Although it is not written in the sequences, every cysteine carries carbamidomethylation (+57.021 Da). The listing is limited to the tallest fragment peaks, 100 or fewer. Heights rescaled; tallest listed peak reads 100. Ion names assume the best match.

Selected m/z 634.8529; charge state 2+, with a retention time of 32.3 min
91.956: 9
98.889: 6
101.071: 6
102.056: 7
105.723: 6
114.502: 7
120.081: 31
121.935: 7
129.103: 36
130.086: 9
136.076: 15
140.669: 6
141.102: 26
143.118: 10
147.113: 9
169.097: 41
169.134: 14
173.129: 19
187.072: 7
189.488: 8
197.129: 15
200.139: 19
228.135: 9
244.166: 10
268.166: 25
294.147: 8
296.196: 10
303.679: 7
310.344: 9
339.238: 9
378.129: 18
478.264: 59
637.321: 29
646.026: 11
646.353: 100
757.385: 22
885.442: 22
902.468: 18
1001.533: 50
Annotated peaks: 147.11 -> y1 | 478.26 -> y4 | 646.35 -> y6 | 902.47 -> y8 | 1001.53 -> y9 | 169.10 -> b2 | 268.17 -> b3 | 129.10 -> y1-H2O | 130.09 -> y1-NH3 | 757.39 -> y7-NH3 | 885.44 -> y8-NH3 | 141.10 -> a2 | 169.13 -> internal PV-CO | 197.13 -> internal PV | 200.14 -> internal VQ-CO | 228.14 -> internal VQ | 296.20 -> internal PVV | 101.07 -> Imm-Q | 120.08 -> Imm-F
Proposed peptide: APVVQQPAPSFK, 99%
Matched intensity: 71%
Neutral mass: 1267.691 Da
Residues the ladder does not order: A1-P2, P7-A8, P9-F11

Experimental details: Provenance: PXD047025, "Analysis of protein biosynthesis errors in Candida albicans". Species: Candida albicans. The study develops mass spectrometry and bioinformatics pipelines to detect low-level amino acid misincorporation across the Candida albicans proteome. It compares a wild-type strain with an engineered strain that misincorporates leucine at high levels at CUG codons. Each lysate was split into 8 gel fractions, and the fractions were reinjected using exclusion lists. The sample: strain: T0; genotype: wild type; material: cells; medium: YPD; time: exponential phase (OD 1.0-1.5). The protein sample was treated with trypsin for digestion. The measurements were made on Q Exactive.